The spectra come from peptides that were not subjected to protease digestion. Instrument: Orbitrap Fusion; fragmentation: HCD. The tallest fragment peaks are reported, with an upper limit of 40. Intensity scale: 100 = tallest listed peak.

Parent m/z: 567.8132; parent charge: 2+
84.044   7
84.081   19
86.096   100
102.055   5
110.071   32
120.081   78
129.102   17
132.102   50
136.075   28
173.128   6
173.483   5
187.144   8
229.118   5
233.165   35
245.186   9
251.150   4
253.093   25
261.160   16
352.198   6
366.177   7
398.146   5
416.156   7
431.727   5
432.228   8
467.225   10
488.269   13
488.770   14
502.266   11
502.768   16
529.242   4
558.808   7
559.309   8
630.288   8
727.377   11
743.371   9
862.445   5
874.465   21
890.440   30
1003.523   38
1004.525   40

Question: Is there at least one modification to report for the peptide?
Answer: No.

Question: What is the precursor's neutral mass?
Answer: M = (m/z − 1.00728) × 2 = 1133.612 Da.

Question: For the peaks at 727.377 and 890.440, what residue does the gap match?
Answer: The distance between the peaks is 163.063, which fits the residue mass of tyrosine (Y), 163.063.

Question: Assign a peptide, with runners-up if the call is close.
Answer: FLTLHDYLL (0.98)

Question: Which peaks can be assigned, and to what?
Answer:
86.096	immonium L/I
110.071	immonium H
120.081	immonium F
132.102	y1
136.075	immonium Y
233.165	a2
245.186	y2
251.150	internal-LH
253.093	internal-HD
261.160	b2
352.198	internal-TLH
366.177	internal-LHD
416.156	internal-HDY
467.225	internal-TLHD
502.266	b8++
529.242	internal-LHDY
558.808	p-H2O++
559.309	p-H2O++ iso1
727.377	b6
862.445	a7
874.465	y7
890.440	b7
1003.523	b8
1004.525	b8 iso1